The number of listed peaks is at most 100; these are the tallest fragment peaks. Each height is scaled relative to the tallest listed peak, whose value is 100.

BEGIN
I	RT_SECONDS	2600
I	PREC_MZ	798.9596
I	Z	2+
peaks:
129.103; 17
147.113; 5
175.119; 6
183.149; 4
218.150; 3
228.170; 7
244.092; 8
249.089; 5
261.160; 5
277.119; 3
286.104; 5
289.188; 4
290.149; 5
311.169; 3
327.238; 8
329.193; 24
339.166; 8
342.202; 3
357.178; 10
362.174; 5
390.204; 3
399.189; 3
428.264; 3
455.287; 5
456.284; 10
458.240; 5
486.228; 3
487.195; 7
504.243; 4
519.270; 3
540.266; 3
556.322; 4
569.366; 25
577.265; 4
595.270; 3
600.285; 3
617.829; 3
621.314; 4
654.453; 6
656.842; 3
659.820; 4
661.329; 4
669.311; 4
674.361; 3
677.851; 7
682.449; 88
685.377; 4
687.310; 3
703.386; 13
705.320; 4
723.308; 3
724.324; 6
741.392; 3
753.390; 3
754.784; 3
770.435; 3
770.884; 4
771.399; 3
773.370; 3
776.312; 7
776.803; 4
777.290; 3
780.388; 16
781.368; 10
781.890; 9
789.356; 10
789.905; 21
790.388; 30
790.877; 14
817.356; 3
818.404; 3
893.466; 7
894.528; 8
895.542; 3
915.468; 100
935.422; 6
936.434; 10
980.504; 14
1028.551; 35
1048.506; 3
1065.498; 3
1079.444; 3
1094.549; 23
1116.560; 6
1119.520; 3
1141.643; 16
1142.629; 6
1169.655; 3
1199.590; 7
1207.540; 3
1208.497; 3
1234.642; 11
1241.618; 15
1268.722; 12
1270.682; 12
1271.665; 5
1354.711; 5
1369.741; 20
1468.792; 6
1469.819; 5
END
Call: KVVEILPDFQVPGR
Chance of being right: 0.99
Modified residues: none
Elemental formula: C74H121N19O20
Theoretical neutral mass: 1595.9035 Da
Error: +0.7 ppm
Bond coverage: 10 of 13
Precursor neutral mass: 1595.905 Da
Fragment ions: y1 175.119 | y3 329.193 | y4 428.264 | y5 556.322 | y6 703.386 | y8 915.468 | y8^2 458.240 | y9 1028.551 | y10 1141.643 | y11 1270.682 | y12 1369.741 | y12^2 685.377 | b2 228.170 | b3 327.238 | b4 456.284 | b5 569.366 | b6 682.449 | b8 894.528 | b10 1169.655 | b11 1268.722 | a6 654.453 | internal-VEI 342.202 | internal-VEIL 455.287
Probably co-isolated: ENLFNSLNYDVAAK (2+), giving y1 147.113 | y2 218.150 | b2 244.092 | y3 289.188 | b3 357.178 | b4 504.243 | b6 705.320 | y7 780.388 | b7 818.404 | y8 893.466 | y9 980.504 | y10 1094.549 | y11 1241.618

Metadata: Conditions of this sample: run type: standard. Note that fragmentation was by HCD. Material: synthetic peptides.